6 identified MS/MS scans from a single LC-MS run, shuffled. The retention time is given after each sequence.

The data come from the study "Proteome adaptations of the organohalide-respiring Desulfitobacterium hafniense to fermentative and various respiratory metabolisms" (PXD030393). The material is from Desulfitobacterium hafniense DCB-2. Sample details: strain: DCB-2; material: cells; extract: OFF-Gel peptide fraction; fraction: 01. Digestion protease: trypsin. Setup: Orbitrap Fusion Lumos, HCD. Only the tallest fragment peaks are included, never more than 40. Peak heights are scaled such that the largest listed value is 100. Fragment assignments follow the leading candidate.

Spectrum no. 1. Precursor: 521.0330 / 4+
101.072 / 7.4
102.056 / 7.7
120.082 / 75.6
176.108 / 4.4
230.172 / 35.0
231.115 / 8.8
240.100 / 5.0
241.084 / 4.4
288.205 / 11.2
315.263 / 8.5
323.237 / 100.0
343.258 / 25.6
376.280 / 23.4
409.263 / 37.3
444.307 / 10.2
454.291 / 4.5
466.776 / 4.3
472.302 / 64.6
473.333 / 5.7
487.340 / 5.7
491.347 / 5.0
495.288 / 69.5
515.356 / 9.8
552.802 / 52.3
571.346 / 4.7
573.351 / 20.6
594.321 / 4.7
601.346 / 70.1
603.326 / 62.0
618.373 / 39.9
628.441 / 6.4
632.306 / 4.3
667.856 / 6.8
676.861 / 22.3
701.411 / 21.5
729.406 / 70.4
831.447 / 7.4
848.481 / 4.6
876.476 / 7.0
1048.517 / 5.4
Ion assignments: 376.280 (y1 +K[TMT6plex]), 323.237 (y3++ +LR), 409.263 (y5++ +GD), 466.776 (y6++ +D), 495.288 (y7++ +G), 552.802 (y8++ +D), 603.326 (y9++ +T), 676.861 (y10++ +F), 343.258 (b1 +[TMT6plex]-L), 472.302 (b2 +E), 601.346 (b3 +E), 729.406 (b4 +Q), 876.476 (b5 +F), 515.356 (y2-NH3), 628.441 (y3-NH3), 594.321 (y9-H2O++), 667.856 (y10-H2O++), 454.291 (b2-H2O), 315.263 (a1), 444.307 (a2), 573.351 (a3), 701.411 (a4), 848.481 (a5), 101.072 (Imm-Q), 102.056 (Imm-E), 120.082 (Imm-F), 230.172 (tag ion)
Putative IDs:
  [TMT6plex]-LEEQFTDGDGDLRK[TMT6plex] (confidence 99%)
RT (min): 79.5

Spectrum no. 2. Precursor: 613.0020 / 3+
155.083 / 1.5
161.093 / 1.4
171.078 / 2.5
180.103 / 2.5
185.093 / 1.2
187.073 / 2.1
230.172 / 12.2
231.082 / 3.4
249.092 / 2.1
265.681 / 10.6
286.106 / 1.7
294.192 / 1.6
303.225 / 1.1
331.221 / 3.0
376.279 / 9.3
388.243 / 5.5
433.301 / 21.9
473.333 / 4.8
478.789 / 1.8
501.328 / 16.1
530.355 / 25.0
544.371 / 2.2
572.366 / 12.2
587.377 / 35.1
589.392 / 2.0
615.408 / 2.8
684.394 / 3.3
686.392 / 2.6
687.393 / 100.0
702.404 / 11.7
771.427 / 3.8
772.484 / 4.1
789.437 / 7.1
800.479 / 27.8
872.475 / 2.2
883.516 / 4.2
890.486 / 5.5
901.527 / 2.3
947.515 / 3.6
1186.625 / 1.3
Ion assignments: 376.279 (y1 +K[TMT6plex]), 433.301 (y2 +G), 530.355 (y3 +P), 265.681 (y3++), 587.377 (y4 +G), 294.192 (y4++), 702.404 (y5 +D), 789.437 (y6 +S), 890.486 (y7 +T), 331.221 (b1 +[TMT6plex]-T), 388.243 (b2 +G), 501.328 (b3 +L), 572.366 (b4 +A), 687.393 (b5 +D), 800.479 (b6 +L), 947.515 (b7 +M[Oxidation]), 684.394 (y5-H2O), 771.427 (y6-H2O), 872.475 (y7-H2O), 883.516 (b7-CH4SO), 1186.625 (b10-CH4SO), 303.225 (a1), 473.333 (a3), 544.371 (a4), 772.484 (a6), 155.083 (int(GP)), 187.073 (int(AD)), 231.082 (int(M[Oxidation]T-H2O)), 249.092 (int(M[Oxidation]T)), 230.172 (tag ion)
Putative IDs:
  [TMT6plex]-TGLADLM[Oxidation]TSDGPGK[TMT6plex] (confidence 99%)
RT (min): 78.6

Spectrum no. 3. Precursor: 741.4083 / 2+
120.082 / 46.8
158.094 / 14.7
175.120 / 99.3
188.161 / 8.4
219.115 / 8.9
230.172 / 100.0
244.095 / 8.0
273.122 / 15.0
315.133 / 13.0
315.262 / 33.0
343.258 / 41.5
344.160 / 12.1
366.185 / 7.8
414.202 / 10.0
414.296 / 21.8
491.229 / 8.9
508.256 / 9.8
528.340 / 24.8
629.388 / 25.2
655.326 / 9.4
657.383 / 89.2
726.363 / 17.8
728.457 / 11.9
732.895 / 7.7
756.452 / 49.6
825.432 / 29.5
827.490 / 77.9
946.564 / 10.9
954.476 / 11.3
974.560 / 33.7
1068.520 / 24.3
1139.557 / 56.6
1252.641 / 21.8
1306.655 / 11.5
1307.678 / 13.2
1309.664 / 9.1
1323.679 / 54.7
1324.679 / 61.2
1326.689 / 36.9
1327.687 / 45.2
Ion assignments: 175.120 (y1 +R), 508.256 (y4 +FAD), 655.326 (y5 +F), 726.363 (y6 +A), 825.432 (y7 +V), 954.476 (y8 +E), 1068.520 (y9 +N), 1139.557 (y10 +A), 343.258 (b1 +[TMT6plex]-L), 414.296 (b2 +A), 528.340 (b3 +N), 657.383 (b4 +E), 756.452 (b5 +V), 827.490 (b6 +A), 974.560 (b7 +F), 158.094 (y1-NH3), 273.122 (y2-NH3), 344.160 (y3-NH3), 491.229 (y4-NH3), 315.262 (a1), 629.388 (a4), 728.457 (a5), 946.564 (a7), 732.895 (precursor-NH3++), 219.115 (int(AF)), 244.095 (int(NE)), 315.133 (int(ANE)), 366.185 (int(AFF)), 414.202 (int(ANEV)), 120.082 (Imm-F), 230.172 (tag ion)
Putative IDs:
  [TMT6plex]-LANEVAFFADR (confidence 99%)
RT (min): 101.7

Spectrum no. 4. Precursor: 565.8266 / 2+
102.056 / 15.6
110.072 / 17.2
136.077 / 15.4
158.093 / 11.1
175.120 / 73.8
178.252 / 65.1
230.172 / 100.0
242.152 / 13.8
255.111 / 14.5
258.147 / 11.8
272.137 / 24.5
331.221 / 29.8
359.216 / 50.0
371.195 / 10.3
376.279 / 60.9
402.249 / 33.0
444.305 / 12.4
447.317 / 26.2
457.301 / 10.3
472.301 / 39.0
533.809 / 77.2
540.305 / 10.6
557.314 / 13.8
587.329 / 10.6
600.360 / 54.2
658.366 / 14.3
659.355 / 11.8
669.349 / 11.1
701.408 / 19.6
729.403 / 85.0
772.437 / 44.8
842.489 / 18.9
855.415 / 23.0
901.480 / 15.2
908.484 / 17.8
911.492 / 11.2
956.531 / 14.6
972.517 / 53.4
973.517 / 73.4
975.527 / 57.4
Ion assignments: 175.120 (y1 +R), 402.249 (y3 +LN), 659.355 (y5 +QE), 772.437 (y6 +L), 359.216 (b1 +[TMT6plex]-E), 472.301 (b2 +L), 600.360 (b3 +Q), 729.403 (b4 +E), 842.489 (b5 +L), 956.531 (b6 +N), 158.093 (y1-NH3), 272.137 (y2-NH3), 331.221 (a1), 444.305 (a2), 701.408 (a4), 557.314 (precursor-NH3++), 242.152 (int(LQ)), 371.195 (int(LQE)), 102.056 (Imm-E), 230.172 (tag ion)
Putative IDs:
  [TMT6plex]-ELQELNR (confidence 99%)
RT (min): 63.9

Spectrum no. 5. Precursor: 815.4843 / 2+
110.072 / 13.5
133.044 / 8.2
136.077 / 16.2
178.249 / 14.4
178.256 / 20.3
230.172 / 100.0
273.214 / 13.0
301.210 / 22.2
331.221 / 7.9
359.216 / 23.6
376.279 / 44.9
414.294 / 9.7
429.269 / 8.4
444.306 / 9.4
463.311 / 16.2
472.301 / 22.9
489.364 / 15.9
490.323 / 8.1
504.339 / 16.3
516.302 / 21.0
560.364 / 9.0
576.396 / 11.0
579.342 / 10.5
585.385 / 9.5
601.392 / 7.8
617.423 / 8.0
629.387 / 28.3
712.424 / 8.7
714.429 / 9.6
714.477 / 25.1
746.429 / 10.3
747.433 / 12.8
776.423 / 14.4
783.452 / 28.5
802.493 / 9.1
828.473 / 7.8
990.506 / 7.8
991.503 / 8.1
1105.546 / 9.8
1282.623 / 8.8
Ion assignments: 376.279 (y1 +K[TMT6plex]), 489.364 (y2 +I), 802.493 (y5 +PTD), 359.216 (b1 +[TMT6plex]-E), 472.301 (b2 +L), 585.385 (b3 +I), 714.429 (b4 +E), 828.473 (b5 +N), 331.221 (a1), 444.306 (a2), 230.172 (tag ion)
Putative IDs:
  [TMT6plex]-ELIENPTDIK[TMT6plex] (confidence 99%)
RT (min): 87.1

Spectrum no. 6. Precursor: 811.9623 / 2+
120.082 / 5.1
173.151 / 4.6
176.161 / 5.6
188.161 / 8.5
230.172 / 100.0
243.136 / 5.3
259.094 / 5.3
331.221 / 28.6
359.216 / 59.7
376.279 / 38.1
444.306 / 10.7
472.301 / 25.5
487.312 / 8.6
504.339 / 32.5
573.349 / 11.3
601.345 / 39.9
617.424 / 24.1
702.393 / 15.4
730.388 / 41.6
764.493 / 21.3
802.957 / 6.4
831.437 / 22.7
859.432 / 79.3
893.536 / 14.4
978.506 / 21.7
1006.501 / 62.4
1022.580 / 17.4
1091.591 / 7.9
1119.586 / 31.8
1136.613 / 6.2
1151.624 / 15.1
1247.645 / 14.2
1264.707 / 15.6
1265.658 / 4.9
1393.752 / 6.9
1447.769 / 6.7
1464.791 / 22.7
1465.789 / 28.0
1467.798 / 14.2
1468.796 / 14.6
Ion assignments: 376.279 (y1 +K[TMT6plex]), 504.339 (y2 +Q), 617.424 (y3 +L), 764.493 (y4 +F), 893.536 (y5 +E), 1022.580 (y6 +E), 1151.624 (y7 +E), 1264.707 (y8 +L), 359.216 (b1 +[TMT6plex]-E), 472.301 (b2 +L), 601.345 (b3 +E), 730.388 (b4 +E), 859.432 (b5 +E), 1006.501 (b6 +F), 1119.586 (b7 +L), 1247.645 (b8 +Q), 487.312 (y2-NH3), 331.221 (a1), 444.306 (a2), 573.349 (a3), 702.393 (a4), 831.437 (a5), 978.506 (a6), 1091.591 (a7), 802.957 (precursor-H2O++), 243.136 (int(LE)), 259.094 (int(EE)), 120.082 (Imm-F), 230.172 (tag ion)
Putative IDs:
  [TMT6plex]-ELEEEFLQK[TMT6plex] (confidence 99%)
RT (min): 94.1